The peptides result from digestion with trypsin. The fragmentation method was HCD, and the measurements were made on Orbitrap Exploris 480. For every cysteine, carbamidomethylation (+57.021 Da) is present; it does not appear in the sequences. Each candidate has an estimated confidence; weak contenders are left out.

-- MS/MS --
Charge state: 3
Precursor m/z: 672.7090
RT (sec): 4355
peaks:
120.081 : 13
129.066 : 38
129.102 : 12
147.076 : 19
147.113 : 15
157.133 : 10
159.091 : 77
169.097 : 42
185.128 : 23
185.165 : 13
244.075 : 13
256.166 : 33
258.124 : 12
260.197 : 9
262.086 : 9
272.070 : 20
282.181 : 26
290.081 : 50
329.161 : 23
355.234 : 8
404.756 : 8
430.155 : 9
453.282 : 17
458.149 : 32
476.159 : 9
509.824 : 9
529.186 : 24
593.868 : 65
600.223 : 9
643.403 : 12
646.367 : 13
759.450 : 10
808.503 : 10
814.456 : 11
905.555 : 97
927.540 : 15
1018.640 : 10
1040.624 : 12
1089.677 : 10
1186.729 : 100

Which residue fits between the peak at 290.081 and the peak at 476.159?
A residue mass of 186.079, that of tryptophan (W), matches the observed gap of 186.078.

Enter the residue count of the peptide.
18 residues in total.

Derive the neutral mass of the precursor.
Subtract 1.00728 from the m/z and multiply the result by 3: 2015.105 Da.

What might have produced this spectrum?
- ECWAALVPALPHGIQILK (near certain, 99%)

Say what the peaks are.
y1-H2O = 129.10; y1 = 147.11; internal AL-CO = 157.13; immonium W = 159.09; internal PA = 169.10; internal AL = 185.13; internal AAL = 256.17; internal WA = 258.12; y2 = 260.20; a2 = 262.09; b2-H2O = 272.07; internal PAL = 282.18; b2 = 290.08; internal WAA = 329.16; internal IQI = 355.23; y7++ = 404.76; y8++ = 453.28; b3-H2O = 458.15; b3 = 476.16; y9++ = 509.82; b4-H2O = 529.19; y11++ = 593.87; b5-H2O = 600.22; y12++ = 643.40; internal PHGIQI = 646.37; y7 = 808.50; y8 = 905.56; y9 = 1018.64; y10 = 1089.68; y11 = 1186.73